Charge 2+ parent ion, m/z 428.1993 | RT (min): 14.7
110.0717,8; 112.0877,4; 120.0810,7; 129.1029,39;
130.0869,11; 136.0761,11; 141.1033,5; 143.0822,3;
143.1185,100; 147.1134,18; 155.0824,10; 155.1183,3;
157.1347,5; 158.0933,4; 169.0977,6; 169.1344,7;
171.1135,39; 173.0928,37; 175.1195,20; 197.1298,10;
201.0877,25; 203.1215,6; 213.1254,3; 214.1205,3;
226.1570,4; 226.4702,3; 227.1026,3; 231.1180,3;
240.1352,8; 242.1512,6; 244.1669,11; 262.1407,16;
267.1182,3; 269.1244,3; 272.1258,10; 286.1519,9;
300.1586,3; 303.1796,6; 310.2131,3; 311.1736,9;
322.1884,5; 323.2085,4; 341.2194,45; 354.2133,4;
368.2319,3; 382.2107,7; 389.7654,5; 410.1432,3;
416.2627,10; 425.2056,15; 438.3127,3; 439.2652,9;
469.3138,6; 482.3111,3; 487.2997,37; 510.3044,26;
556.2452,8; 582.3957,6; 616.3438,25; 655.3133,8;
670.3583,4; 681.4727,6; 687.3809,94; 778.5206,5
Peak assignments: 147.1134 -> y1, 262.1407 -> y2, 425.2056 -> y3, 556.2452 -> y4, 655.3133 -> y5, 201.0877 -> b2, 300.1586 -> b3, 129.1029 -> y1-H2O, 130.0869 -> y1-NH3, 173.0928 -> a2, 136.0761 -> imm. Y
Best match: AEVMYDK, firm
Modifications: none; Chemical formula: C37H58N8O13S; Precursor error: -0.4 ppm; Bond coverage: 5 of 6; Neutral mass: 854.384 Da; Residues the ladder does not order: A1-E2

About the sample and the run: Cleavage enzyme: trypsin. Precursor fragmentation: HCD.